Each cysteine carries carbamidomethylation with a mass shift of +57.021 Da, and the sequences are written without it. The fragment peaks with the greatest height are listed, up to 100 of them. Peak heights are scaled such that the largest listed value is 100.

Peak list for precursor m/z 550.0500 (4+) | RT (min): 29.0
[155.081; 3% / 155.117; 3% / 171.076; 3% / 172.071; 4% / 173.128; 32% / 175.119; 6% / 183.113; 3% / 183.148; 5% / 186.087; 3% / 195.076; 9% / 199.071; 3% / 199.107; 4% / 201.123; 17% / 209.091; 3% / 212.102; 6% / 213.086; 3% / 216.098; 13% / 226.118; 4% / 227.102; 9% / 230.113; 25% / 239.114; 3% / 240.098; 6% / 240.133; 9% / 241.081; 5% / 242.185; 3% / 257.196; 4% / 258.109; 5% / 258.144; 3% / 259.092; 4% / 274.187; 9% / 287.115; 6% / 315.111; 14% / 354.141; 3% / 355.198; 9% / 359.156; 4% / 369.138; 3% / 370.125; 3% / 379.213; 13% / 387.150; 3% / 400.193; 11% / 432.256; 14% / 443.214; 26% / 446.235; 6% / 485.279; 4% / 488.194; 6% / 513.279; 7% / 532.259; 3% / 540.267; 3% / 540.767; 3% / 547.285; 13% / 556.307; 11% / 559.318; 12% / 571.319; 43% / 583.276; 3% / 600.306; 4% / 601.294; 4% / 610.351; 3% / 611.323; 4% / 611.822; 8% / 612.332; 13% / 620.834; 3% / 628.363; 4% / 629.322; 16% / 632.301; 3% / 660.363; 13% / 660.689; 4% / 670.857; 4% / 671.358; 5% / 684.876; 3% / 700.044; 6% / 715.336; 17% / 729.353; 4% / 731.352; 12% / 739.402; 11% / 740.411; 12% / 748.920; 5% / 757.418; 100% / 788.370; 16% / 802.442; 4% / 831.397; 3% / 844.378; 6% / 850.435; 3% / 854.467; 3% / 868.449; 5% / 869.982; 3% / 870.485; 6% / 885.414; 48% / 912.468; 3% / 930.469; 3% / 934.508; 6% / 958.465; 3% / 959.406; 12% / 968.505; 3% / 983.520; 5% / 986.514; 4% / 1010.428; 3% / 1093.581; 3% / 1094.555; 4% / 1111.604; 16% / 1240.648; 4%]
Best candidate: VTQEEIKKEPEKPIDREK as its M+1 isotope
Certainty: 45%
Other contenders: VTQ[Deamidated]EEIKKEPEKPIDREK - 45%
What each peak is (top candidate): y6 at 757.418, a2 at 173.128, b2 at 201.123, y9 at 1111.604, y3 at 432.256, y6 2+ at 379.213, y4 at 547.285, y5 at 660.363, y12-NH3 2+ at 740.411, y9 2+ at 556.307, y6-H2O at 739.402, internal KEP at 355.198, y10-H2O 2+ at 611.822, internal TQEE at 488.194, y15 2+ at 934.508, y14 2+ M+1 at 870.485, y12 2+ at 748.920, internal TQE at 359.156, y10 at 1240.648, y2-H2O at 258.144, internal QEE at 387.150, y11 2+ at 684.876, internal QEE-H2O at 369.138, b2-H2O at 183.113, y14 2+ at 869.982, y10 2+ at 620.834

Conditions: The sample was obtained from Homo sapiens. Conditions of this sample: material: cultured cells; fraction: HILIC fraction 14. Digestion protease: trypsin. Fragmentation by HCD.